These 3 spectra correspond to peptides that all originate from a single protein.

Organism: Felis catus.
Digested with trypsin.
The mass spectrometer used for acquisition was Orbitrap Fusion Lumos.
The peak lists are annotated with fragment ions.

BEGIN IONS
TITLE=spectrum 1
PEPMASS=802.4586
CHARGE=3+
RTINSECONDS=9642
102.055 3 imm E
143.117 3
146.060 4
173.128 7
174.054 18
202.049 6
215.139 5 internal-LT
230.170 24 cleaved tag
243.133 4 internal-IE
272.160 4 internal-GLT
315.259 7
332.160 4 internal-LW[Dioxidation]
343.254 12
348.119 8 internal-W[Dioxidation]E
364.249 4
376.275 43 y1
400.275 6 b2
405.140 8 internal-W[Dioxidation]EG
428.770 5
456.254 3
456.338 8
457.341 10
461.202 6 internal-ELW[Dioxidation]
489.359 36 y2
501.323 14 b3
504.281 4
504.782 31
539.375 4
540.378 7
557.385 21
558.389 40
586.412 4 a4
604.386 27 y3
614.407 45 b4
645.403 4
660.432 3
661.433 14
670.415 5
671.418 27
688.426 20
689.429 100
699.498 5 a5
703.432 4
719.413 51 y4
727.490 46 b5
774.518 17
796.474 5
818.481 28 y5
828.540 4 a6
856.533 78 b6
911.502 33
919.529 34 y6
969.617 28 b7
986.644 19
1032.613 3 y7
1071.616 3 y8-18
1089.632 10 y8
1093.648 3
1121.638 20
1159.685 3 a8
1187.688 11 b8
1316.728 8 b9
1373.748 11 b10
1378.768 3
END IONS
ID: [TMT6plex]-GLTLIELW[Dioxidation]EGLTVDDIK[TMT6plex]
Posterior probability: 90%
Could also be: -

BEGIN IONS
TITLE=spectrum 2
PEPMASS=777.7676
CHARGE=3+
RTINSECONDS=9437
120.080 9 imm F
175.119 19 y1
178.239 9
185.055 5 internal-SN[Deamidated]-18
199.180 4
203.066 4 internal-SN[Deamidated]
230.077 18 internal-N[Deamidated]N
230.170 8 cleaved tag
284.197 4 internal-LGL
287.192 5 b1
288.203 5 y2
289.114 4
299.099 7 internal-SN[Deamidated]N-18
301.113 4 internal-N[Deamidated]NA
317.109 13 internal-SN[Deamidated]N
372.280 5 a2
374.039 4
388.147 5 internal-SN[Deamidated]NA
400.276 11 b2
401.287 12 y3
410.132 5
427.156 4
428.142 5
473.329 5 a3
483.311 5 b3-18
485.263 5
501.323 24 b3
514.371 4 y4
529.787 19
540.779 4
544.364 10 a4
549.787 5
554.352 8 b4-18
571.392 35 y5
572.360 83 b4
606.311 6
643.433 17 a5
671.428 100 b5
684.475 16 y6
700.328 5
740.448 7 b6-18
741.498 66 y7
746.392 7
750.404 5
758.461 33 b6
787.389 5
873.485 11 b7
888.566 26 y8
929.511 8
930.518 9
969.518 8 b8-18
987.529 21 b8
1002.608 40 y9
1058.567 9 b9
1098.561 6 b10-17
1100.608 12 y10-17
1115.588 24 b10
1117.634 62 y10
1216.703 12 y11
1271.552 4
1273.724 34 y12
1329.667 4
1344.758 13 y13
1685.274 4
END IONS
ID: [TMT6plex]-GLTAVSN[Deamidated]NAGVDNFGLGLLLR
Posterior probability: 90%
Could also be: [TMT6plex]-GLTAVSNN[Deamidated]AGVDNFGLGLLLR [10%]

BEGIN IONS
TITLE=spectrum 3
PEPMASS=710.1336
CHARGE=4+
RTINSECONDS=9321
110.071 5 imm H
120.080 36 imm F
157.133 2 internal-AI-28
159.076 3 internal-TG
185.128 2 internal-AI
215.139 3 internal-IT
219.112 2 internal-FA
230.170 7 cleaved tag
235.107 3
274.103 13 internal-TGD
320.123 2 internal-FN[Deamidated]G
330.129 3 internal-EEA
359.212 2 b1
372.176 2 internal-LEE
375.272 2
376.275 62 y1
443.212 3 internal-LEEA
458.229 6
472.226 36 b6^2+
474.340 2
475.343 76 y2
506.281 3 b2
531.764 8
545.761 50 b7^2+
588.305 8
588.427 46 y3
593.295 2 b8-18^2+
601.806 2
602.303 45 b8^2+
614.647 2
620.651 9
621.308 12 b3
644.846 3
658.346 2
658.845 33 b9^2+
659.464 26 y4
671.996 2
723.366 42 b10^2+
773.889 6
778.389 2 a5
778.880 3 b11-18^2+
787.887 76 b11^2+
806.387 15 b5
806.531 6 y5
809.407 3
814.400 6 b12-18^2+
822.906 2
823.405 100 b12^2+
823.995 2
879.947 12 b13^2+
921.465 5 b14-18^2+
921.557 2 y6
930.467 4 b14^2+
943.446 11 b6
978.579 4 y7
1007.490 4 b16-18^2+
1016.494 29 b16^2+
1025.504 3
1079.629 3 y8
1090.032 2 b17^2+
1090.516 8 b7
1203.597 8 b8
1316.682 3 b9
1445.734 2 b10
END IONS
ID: [TMT6plex]-EFN[Deamidated]GQHFILEEAITGDFALVK[TMT6plex]
Posterior probability: 99%
Could also be: -

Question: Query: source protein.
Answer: Succinyl-CoA:3-ketoacid-coenzyme A transferase (OXCT1, A0ABI7Z1F6).

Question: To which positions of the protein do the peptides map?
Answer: GLTAVSNNAGVDNFGLGLLLR (84-104), EFNGQHFILEEAITGDFALVK (191-211), GLTLIELWEGLTVDDIK (483-499).

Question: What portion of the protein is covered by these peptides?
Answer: The sequence coverage is 59 of 562 residues, equal to 10%.